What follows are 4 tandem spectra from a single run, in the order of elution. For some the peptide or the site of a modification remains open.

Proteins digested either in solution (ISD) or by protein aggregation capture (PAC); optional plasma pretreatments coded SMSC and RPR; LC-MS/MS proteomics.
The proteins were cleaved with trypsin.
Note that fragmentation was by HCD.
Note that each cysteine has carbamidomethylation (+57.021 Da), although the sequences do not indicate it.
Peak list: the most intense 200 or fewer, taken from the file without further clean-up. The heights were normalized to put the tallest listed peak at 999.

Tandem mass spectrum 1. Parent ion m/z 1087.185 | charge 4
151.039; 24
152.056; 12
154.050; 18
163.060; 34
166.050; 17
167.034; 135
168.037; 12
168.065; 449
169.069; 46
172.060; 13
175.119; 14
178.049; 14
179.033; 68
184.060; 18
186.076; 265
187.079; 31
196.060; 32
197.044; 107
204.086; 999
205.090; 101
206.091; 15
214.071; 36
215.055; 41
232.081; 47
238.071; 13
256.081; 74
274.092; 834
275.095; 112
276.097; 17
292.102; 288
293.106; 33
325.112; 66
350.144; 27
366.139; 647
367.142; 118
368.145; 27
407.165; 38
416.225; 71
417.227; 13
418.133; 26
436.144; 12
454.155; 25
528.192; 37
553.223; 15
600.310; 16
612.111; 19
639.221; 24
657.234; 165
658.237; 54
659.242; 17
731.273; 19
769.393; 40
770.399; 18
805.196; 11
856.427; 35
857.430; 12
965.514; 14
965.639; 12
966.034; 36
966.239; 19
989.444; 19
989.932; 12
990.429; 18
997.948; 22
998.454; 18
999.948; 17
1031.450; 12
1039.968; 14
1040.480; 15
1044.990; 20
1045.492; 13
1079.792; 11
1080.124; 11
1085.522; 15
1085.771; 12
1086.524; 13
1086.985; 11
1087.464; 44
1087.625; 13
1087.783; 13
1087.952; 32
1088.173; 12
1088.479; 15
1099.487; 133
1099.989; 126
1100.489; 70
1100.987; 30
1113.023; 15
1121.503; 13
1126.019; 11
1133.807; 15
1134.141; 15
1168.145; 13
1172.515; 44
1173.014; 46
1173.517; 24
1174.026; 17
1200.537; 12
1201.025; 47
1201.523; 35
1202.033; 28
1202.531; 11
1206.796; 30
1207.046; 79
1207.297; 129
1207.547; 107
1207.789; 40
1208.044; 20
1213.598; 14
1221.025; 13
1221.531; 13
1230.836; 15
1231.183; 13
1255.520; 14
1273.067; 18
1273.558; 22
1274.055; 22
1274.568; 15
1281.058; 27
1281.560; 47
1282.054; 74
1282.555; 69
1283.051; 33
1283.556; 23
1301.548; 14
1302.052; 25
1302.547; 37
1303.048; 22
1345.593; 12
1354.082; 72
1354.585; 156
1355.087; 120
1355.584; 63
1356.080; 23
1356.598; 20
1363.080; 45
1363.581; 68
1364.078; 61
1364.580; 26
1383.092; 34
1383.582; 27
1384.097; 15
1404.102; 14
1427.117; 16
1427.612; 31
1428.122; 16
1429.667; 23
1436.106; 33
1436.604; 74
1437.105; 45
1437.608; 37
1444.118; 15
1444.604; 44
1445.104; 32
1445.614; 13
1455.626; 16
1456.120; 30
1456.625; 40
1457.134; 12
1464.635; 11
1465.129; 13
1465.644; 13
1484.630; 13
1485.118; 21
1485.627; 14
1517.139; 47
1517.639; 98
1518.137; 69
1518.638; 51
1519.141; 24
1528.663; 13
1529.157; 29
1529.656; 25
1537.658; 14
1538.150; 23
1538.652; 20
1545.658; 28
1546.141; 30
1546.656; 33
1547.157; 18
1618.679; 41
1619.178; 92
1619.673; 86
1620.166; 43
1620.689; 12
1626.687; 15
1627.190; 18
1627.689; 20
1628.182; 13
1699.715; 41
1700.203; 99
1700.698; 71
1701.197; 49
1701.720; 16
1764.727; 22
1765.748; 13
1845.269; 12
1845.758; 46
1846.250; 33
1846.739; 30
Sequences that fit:
1. AQHN(HexNAc4Hex5Fuc1NeuAc2)DSEQTQSPQQPGSR [90%]
Modifications: an N-glycan of composition HexNAc4Hex5Fuc1NeuAc2 on N4; Monoisotopic mass: 4344.7142 Da; Order not shown by the fragments: A1-D5, S6-E7, T9-Q10, P12-Q14, P15-S17
Peaks accounted for: 175.119 -> y1 +R, 416.225 -> y4 +PGS, 769.393 -> y7 +PQQ, 856.427 -> y8 +S, 1085.522 -> y10 +TQ, 1213.598 -> y11 +Q, 1429.667 -> y13 +SE, 168.065 -> HexNAc-2H2O, 186.076 -> HexNAc-H2O, 204.086 -> HexNAc, 274.092 -> NeuAc-H2O, 292.102 -> NeuAc, 366.139 -> HexHexNAc, 528.192 -> Hex2HexNAc, 657.234 -> HexHexNAcNeuAc, 997.948 -> Y0^2, 1099.487 -> Y1^2, 1172.515 -> Y1+Fuc^2, 1201.025 -> Y2^2, 1363.080 -> Y4^2, 1444.118 -> Y5^2, 169.069 -> HexNAc-2H2O M+1, 187.079 -> HexNAc-H2O M+1, 205.090 -> HexNAc M+1, 206.091 -> HexNAc M+2, 275.095 -> NeuAc-H2O M+1, 276.097 -> NeuAc-H2O M+2, 293.106 -> NeuAc M+1, 367.142 -> HexHexNAc M+1, 368.145 -> HexHexNAc M+2, 417.227 -> y4 M+1, 658.237 -> HexHexNAcNeuAc M+1, 659.242 -> HexHexNAcNeuAc M+2, 770.399 -> y7 M+1, 857.430 -> y8 M+1, 998.454 -> Y0^2 M+1, 1086.524 -> y10 M+1, 1099.989 -> Y1^2 M+1, 1100.489 -> Y1^2 M+2, 1100.987 -> Y1^2 M+3, 1173.014 -> Y1+Fuc^2 M+1, 1173.517 -> Y1+Fuc^2 M+2, 1174.026 -> Y1+Fuc^2 M+3, 1201.523 -> Y2^2 M+1, 1202.033 -> Y2^2 M+2, 1202.531 -> Y2^2 M+3, 1363.581 -> Y4^2 M+1, 1364.078 -> Y4^2 M+2, 1364.580 -> Y4^2 M+3

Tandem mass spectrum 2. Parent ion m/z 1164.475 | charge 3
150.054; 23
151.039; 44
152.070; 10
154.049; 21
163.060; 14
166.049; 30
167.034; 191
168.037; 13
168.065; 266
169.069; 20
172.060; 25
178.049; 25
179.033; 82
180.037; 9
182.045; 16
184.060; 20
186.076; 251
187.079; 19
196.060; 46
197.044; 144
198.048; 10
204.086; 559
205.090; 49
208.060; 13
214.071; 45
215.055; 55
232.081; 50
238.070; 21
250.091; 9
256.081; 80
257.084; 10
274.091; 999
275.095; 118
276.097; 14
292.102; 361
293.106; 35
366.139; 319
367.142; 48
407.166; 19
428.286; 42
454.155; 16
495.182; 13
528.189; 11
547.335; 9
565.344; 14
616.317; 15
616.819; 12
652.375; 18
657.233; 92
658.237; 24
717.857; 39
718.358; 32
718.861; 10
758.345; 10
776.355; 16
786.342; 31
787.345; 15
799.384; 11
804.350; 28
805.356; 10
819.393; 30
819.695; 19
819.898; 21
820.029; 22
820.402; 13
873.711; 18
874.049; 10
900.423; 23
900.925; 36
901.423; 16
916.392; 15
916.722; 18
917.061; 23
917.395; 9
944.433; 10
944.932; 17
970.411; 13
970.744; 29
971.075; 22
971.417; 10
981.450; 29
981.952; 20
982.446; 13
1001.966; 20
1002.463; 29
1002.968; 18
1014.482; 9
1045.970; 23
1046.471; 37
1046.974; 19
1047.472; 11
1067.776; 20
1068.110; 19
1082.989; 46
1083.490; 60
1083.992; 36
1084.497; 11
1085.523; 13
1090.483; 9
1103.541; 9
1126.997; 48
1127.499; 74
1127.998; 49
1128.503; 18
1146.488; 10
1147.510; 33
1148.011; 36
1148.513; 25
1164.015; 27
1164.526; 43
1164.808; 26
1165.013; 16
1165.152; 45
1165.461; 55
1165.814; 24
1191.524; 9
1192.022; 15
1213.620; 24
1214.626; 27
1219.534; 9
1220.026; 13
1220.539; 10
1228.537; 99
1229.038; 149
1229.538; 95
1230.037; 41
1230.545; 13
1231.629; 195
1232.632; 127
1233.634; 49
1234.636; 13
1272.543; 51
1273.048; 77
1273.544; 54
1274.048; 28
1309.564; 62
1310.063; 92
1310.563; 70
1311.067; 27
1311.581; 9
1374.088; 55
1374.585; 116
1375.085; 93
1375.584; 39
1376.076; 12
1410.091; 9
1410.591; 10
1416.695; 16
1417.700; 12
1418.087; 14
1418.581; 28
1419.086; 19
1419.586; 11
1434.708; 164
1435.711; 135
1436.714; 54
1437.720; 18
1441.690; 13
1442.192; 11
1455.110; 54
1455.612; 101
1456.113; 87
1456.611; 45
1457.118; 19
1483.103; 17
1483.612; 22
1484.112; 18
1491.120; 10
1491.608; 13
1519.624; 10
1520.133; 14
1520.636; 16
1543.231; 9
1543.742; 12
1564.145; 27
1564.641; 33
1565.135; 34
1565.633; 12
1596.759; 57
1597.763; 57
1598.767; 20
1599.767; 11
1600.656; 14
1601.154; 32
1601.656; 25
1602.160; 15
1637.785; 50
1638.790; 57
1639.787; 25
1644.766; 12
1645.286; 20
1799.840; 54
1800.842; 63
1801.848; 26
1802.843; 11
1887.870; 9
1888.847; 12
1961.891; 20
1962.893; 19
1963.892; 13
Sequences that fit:
1. EYSTVSHPIAK, carrying O-linked sugar of composition HexNAc3Hex3NeuAc4 (+2259.778 Da) at an undetermined site [90%]
Peaks accounted for: 428.286 -> y4, 565.344 -> y5 +H, 652.375 -> y6 +S, 804.350 -> b7, 1085.523 -> b10 +PIA, 786.342 -> b7-18, 776.355 -> a7, 168.065 -> HexNAc-2H2O, 186.076 -> HexNAc-H2O, 204.086 -> HexNAc, 274.091 -> NeuAc-H2O, 292.102 -> NeuAc, 366.139 -> HexHexNAc, 528.189 -> Hex2HexNAc, 616.317 -> Y0^2, 657.233 -> HexHexNAcNeuAc, 717.857 -> Y1^2, 1231.629 -> Y0, 1434.708 -> Y1, 169.069 -> HexNAc-2H2O M+1, 187.079 -> HexNAc-H2O M+1, 205.090 -> HexNAc M+1, 275.095 -> NeuAc-H2O M+1, 276.097 -> NeuAc-H2O M+2, 293.106 -> NeuAc M+1, 367.142 -> HexHexNAc M+1, 616.819 -> Y0^2 M+1, 658.237 -> HexHexNAcNeuAc M+1, 718.358 -> Y1^2 M+1, 718.861 -> Y1^2 M+2, 787.345 -> b7-18 M+1, 805.356 -> b7 M+1, 1232.632 -> Y0 M+1, 1233.634 -> Y0 M+2, 1234.636 -> Y0 M+3, 1435.711 -> Y1 M+1, 1436.714 -> Y1 M+2, 1437.720 -> Y1 M+3

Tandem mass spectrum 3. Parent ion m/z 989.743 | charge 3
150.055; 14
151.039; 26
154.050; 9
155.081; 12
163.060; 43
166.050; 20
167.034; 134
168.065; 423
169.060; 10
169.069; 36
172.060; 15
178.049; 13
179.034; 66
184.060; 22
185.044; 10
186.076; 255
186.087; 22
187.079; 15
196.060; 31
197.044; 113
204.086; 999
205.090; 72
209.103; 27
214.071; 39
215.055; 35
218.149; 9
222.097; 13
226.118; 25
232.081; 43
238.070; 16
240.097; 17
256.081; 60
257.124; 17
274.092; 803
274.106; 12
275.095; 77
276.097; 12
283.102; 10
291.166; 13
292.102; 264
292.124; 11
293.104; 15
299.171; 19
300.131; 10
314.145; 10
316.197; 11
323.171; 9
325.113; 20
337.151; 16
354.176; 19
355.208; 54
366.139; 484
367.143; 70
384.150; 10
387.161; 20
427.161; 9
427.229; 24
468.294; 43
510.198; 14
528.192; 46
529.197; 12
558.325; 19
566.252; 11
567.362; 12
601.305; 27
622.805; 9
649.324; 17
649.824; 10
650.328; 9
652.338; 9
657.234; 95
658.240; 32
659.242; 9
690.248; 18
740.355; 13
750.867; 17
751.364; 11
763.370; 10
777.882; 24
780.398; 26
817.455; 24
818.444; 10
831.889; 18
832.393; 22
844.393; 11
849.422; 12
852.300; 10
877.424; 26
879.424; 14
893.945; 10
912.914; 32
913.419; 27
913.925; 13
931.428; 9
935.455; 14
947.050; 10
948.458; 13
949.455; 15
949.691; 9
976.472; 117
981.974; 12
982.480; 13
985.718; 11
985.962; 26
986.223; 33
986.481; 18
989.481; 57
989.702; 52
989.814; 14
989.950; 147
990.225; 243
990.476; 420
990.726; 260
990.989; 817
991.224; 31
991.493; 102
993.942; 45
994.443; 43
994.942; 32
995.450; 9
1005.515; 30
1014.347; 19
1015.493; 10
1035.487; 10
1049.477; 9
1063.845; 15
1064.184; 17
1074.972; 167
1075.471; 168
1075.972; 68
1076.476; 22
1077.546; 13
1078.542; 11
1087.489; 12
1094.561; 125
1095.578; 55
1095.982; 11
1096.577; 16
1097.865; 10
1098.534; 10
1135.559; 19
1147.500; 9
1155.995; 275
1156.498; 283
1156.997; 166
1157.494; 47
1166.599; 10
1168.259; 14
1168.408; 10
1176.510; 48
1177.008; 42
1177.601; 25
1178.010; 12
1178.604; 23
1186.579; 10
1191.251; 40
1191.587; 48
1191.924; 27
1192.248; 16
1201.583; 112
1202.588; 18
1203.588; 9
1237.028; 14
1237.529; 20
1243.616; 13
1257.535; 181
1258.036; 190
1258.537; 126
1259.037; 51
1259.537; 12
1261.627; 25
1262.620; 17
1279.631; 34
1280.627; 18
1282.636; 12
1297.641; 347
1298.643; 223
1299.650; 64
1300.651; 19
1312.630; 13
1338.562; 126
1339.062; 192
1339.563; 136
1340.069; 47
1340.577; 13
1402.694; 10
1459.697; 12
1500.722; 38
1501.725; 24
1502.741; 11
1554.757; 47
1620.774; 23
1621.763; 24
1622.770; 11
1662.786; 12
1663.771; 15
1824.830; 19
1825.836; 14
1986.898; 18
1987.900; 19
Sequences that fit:
1. N(HexNAc3Hex6NeuAc1)YSYVIHAK [90%]
Modifications: an N-glycan of composition HexNAc3Hex6NeuAc1 on N1; Monoisotopic mass: 2966.2061 Da; Order not shown by the fragments: N1-Y2, S3-Y4
Peaks accounted for: 355.208 -> y3 +HAK, 468.294 -> y4 +I, 567.362 -> y5 +V, 817.455 -> y7 +SY, 740.355 -> b6, 877.424 -> b7 +H, 948.458 -> b8 +A, 510.198 -> b4-18, 337.151 -> a3, 849.422 -> a7, 168.065 -> HexNAc-2H2O, 186.076 -> HexNAc-H2O, 204.086 -> HexNAc, 274.092 -> NeuAc-H2O, 292.102 -> NeuAc, 366.139 -> HexHexNAc, 528.192 -> Hex2HexNAc, 649.324 -> Y1^2, 657.234 -> HexHexNAcNeuAc, 750.867 -> Y2^2, 831.889 -> Y3^2, 912.914 -> Y4^2, 993.942 -> Y5^2, 1094.561 -> Y0, 1297.641 -> Y1, 1500.722 -> Y2, 1662.786 -> Y3, 1824.830 -> Y4, 1986.898 -> Y5, 209.103 -> int(HA), 169.069 -> HexNAc-2H2O M+1, 187.079 -> HexNAc-H2O M+1, 205.090 -> HexNAc M+1, 275.095 -> NeuAc-H2O M+1, 276.097 -> NeuAc-H2O M+2, 293.104 -> NeuAc M+1, 367.143 -> HexHexNAc M+1, 529.197 -> Hex2HexNAc M+1, 649.824 -> Y1^2 M+1, 650.328 -> Y1^2 M+2, 658.240 -> HexHexNAcNeuAc M+1, 659.242 -> HexHexNAcNeuAc M+2, 751.364 -> Y2^2 M+1, 832.393 -> Y3^2 M+1, 913.419 -> Y4^2 M+1, 913.925 -> Y4^2 M+2, 949.455 -> b8 M+1, 994.443 -> Y5^2 M+1, 994.942 -> Y5^2 M+2, 995.450 -> Y5^2 M+3, 1298.643 -> Y1 M+1, 1299.650 -> Y1 M+2, 1300.651 -> Y1 M+3, 1501.725 -> Y2 M+1, 1502.741 -> Y2 M+2, 1825.836 -> Y4 M+1, 1987.900 -> Y5 M+1

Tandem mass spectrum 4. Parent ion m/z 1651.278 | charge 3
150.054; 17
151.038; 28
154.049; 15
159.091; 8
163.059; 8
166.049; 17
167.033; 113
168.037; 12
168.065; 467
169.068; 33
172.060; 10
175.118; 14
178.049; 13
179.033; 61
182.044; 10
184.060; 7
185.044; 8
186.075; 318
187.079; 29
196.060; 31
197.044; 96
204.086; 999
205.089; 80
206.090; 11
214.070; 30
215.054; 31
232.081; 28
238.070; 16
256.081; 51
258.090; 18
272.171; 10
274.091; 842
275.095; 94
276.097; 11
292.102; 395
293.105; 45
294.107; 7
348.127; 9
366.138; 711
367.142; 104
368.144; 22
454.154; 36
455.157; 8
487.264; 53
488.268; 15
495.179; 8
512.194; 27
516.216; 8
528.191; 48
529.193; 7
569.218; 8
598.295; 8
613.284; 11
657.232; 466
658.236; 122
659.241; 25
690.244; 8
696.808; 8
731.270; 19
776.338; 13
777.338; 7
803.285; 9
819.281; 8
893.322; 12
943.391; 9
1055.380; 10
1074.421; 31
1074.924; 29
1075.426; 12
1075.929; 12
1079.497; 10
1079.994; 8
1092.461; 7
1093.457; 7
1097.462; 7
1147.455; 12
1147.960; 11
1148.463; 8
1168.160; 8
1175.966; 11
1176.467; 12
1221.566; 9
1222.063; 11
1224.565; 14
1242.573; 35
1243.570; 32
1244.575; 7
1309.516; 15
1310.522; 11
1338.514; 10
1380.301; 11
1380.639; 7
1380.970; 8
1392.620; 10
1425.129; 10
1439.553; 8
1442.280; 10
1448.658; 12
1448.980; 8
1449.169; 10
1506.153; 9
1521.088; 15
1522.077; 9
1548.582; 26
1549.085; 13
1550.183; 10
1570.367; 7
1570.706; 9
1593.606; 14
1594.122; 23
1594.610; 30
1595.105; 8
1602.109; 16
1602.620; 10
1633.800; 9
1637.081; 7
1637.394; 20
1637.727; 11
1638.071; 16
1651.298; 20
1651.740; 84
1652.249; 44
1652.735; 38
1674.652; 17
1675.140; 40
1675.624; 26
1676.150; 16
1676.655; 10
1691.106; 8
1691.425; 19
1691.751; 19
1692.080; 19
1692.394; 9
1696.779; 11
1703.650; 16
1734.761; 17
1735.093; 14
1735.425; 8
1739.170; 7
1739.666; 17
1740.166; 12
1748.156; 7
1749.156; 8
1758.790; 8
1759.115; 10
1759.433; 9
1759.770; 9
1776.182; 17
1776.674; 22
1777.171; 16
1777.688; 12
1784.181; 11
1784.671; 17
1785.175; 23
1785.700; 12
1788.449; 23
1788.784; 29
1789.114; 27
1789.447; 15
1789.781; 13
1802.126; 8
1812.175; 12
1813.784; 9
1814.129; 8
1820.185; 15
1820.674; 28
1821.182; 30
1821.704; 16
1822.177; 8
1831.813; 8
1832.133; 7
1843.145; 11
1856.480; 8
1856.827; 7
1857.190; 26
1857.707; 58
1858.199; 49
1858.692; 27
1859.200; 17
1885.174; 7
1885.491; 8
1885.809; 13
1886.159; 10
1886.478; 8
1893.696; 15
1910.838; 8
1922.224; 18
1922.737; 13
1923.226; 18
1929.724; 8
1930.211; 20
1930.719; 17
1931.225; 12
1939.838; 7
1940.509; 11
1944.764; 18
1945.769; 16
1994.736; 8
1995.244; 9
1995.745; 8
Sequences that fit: unidentified